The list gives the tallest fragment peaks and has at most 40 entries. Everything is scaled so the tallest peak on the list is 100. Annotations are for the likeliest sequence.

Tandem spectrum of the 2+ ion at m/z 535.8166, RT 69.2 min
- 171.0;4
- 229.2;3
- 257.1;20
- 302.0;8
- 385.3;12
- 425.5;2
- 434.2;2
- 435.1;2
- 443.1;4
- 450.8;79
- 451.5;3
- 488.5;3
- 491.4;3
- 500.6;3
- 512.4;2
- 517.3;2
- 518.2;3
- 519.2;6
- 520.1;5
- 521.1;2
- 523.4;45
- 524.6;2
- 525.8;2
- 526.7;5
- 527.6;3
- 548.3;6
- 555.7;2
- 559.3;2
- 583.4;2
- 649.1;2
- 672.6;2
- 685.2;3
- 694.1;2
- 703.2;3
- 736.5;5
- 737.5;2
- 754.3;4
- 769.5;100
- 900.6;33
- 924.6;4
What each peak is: 488.5 is y4; 769.5 is y7; 385.3 is y7²⁺; 900.6 is y8; 450.8 is y8²⁺; 500.6 is y9²⁺; 171.0 is b2; 302.0 is b3; 512.4 is b5; 583.4 is b6; 924.6 is b9
Leading candidate: AVMPLADLIK
Certainty: secure, 99%
Runners-up: none in contention
Modified residues: none
Chemical formula: C49H87N11O13S
Error: -1.8 ppm
Cleavages seen: 6 of 9
Residues the ladder does not order: P4-L5, D7-I9

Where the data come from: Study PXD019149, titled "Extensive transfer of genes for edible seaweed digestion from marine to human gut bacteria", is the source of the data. The origin of the sample is Bacteroides thetaiotaomicron. Experimental condition: strain: 3731. Proteolysis: trypsin. The fragmentation method was CID, and the measurements were made on LTQ Orbitrap Classic. Fragment masses are of low resolution, good to about 0.5 m/z.